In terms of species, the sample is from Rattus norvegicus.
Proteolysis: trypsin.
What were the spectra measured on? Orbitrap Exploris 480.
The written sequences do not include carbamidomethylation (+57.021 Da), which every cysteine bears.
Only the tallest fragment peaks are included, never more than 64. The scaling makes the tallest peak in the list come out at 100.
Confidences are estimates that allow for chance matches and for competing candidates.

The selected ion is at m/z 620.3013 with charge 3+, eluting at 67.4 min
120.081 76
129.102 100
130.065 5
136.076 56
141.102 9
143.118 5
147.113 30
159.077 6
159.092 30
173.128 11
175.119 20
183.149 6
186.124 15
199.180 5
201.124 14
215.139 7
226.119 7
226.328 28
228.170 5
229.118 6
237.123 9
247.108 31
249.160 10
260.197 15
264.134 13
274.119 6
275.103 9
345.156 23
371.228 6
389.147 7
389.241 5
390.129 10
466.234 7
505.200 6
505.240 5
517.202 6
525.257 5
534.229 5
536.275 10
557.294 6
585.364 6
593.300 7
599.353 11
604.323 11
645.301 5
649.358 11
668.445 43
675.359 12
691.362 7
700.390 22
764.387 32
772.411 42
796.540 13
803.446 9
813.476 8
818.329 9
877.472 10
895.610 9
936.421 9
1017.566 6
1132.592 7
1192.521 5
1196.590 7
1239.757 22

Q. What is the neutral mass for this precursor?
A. 1857.882 Da, where the mass equals 3 times (m/z − 1.00728).

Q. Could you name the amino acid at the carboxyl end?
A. Lysine, symbol K.

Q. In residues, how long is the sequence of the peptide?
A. Its length is 16 residues.

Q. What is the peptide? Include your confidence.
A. QYDAGKDGFIDLM[+15.9949]ELK (prob. 0.99)

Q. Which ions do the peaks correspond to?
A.
129.102 → y1-H2O
120.081 → immonium F
136.076 → immonium Y
764.387 → y6
147.113 → y1
700.390 → y6-CH4SO
260.197 → y2
264.134 → a2
649.358 → y5
390.129 → b3-NH3
877.472 → y7
536.275 → y4
275.103 → b2-NH3
818.329 → b8-NH3
813.476 → y7-CH4SO
1196.590 → y10
1132.592 → y10-CH4SO
691.362 → y12(2+)
389.147 → b3-H2O
371.228 → y3-H2O
517.202 → b5-H2O
505.200 → internal DLM[+15.9949]E
585.364 → y5-CH4SO
1017.566 → y9-CH4SO
274.119 → b2-H2O
389.241 → y3
645.301 → b6-H2O
1192.521 → b11-H2O
Probably mixed in: LSPHTGPLPWPAGFQPR, charge 3, m/z 620.00; its peaks: y1 175.119, b2 201.124, y5 604.323, y6 675.359, y7 772.411, b8 803.446